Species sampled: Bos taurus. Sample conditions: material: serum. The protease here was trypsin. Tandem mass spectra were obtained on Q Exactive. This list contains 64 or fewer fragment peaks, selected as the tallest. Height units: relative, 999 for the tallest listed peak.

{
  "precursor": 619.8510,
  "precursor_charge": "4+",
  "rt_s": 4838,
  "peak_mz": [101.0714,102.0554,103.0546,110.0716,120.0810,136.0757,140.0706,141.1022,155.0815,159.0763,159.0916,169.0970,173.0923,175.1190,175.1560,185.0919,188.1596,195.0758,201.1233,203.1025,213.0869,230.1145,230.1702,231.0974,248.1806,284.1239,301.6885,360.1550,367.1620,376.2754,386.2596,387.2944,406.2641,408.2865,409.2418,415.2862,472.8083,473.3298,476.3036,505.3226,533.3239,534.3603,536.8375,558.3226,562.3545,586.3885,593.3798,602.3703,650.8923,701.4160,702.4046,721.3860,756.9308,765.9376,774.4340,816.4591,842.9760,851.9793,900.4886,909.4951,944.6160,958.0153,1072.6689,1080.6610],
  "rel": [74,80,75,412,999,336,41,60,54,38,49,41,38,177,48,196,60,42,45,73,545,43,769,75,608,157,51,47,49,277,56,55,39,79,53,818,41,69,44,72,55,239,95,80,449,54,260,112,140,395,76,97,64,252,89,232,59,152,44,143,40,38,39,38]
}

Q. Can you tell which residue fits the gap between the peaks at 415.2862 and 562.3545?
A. Taking the difference yields 147.0683, in agreement with phenylalanine (F), residue mass 147.0684.

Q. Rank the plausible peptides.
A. GK[TMT6plex]FPDATETDLQELVAK[TMT6plex]R
Assignment confidence: 99%

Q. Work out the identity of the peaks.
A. 101.0714 is imm. Q, 102.0554 is imm. E, 120.0810 is imm. F, 155.0815 is internal-AT-H2O, 173.0923 is internal-AT, 175.1190 is y1, 185.0919 is internal-PD-CO, 203.1025 is internal-TE-CO, 213.0869 is internal-PD, 230.1702 is tag ion, 231.0974 is internal-TE, 284.1239 is internal-PDA, 360.1550 is internal-FPD, 387.2944 is a2, 408.2865 is y5++, 415.2862 is b2, 472.8083 is y6++, 534.3603 is a3, 536.8375 is y7++, 562.3545 is b3, 586.3885 is y3-NH3, 593.3798 is y8++, 650.8923 is y9++, 701.4160 is y10++, 756.9308 is y11-H2O++, 765.9376 is y11++, 774.4340 is b5, 816.4591 is y12++, 842.9760 is y13-H2O++, 851.9793 is y13++, 900.4886 is y14-H2O++, 909.4951 is y14++, 944.6160 is y6, 958.0153 is y15++, 1072.6689 is y7

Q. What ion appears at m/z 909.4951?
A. At m/z 909.4951: y14++, corresponding to the last 14 residues (DATETDLQELVAKR), charge 2+.